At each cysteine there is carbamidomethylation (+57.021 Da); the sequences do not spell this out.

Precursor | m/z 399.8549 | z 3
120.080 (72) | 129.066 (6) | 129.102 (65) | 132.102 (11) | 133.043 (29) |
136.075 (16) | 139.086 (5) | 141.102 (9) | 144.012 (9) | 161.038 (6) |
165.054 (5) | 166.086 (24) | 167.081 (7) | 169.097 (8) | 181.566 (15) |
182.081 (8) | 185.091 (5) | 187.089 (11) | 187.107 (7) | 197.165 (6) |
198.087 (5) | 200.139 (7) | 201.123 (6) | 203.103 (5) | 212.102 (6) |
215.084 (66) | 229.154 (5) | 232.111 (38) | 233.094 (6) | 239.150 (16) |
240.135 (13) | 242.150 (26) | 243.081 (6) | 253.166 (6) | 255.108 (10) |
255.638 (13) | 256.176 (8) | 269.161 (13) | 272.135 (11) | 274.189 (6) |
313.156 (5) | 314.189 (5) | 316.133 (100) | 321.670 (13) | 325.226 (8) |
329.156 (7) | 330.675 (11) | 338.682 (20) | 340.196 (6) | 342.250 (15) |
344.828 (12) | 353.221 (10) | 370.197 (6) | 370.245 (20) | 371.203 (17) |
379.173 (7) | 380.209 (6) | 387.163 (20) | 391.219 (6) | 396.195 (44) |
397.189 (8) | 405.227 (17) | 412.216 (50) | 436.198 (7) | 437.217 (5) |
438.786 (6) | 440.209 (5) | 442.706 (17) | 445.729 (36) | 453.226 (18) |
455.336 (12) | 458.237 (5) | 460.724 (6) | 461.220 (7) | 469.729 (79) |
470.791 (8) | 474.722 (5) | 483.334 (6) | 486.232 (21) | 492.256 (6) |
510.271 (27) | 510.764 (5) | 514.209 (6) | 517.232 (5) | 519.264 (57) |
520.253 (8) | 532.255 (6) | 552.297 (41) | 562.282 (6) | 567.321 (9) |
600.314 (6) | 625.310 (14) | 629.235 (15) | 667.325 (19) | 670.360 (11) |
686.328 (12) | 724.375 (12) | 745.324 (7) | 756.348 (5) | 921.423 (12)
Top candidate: CVDRDVRMF (prob. 99%)
Mods: only the fixed ones
Formula: C49H80N16O15S2
Calculated mass: 1196.5430 Da
Mass error: -0.1 ppm
Backbone bonds with an ion: 7 of 8
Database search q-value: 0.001
Source protein: Cold shock domain-containing protein E1 (CSDE1, O75534)
Location: 365-373
Observed mass: 1196.543 Da
Termini: one end was not made by the enzyme
Order not shown by the fragments: R7-M8
What each peak is: imm(F) = 120.080; a1 = 133.043; y1 = 166.086; a2 = 232.111; internal VDR = 371.203; internal DRD = 387.163; y6++ = 412.216; y3-NH3 = 436.198; b7-NH3++ = 442.706; y3 = 453.226; y7-H2O++ = 460.724; y7-NH3++ = 461.220; y7++ = 469.729; internal VDRD = 486.232; b4-NH3 = 514.209; y8++ = 519.264; y4 = 552.297; b5-NH3 = 629.235; y5 = 667.325; b6 = 745.324; y7-NH3 = 921.423

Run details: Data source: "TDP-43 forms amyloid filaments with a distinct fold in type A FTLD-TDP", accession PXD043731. The origin of the sample is Homo sapiens. The proteins were cleaved with chymotrypsin. Instrument: Orbitrap Eclipse; fragmentation: HCD.